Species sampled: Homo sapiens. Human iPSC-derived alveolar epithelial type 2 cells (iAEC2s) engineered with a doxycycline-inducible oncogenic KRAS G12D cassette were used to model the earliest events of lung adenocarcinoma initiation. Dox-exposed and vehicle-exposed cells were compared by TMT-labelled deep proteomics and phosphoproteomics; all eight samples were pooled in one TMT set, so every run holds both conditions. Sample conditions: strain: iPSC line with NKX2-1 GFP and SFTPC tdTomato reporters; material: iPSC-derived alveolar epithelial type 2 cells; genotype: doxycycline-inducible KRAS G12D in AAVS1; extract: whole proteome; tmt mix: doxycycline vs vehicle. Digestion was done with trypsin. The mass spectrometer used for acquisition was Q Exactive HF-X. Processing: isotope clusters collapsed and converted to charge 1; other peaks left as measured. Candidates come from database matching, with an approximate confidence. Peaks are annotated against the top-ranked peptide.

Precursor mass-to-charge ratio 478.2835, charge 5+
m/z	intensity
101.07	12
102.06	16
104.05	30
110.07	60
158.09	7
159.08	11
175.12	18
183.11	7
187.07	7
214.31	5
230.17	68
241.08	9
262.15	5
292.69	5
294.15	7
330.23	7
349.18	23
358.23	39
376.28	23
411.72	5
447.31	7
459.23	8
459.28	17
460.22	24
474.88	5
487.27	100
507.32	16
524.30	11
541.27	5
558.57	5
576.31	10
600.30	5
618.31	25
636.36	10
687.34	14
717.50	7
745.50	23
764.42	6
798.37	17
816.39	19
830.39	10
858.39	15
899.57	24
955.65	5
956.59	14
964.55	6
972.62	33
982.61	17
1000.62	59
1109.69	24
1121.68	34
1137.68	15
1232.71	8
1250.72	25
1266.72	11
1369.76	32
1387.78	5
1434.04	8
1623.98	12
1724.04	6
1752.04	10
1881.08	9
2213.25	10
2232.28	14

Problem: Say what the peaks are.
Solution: 376.28 y1, 507.32 y2, 636.36 y3, 764.42 y4, 1121.68 y5, 1250.72 y6, 1387.78 y7, 745.50 b3, 899.57 b5, 1000.62 b6, 1137.68 b7, 1266.72 b8, 1623.98 b9, 1752.04 b10, 1881.08 b11, 1232.71 y6-H2O, 1369.76 y7-H2O, 982.61 b6-H2O, 717.50 a3, 972.62 a6, 1109.69 a7, 1724.04 a10, 474.88 precursor-NH3^5, 101.07 Q immonium, 102.06 E immonium, 104.05 M immonium, 110.07 H immonium, 230.17 cleaved tag

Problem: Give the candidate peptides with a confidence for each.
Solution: [TMT6plex]-ASK[TMT6plex]PGTHEK[TMT6plex]QEMK[TMT6plex]
P(correct): 0.99

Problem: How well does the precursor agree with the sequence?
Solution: The m/z should be 478.2836 in theory, so the error is -0.1 ppm.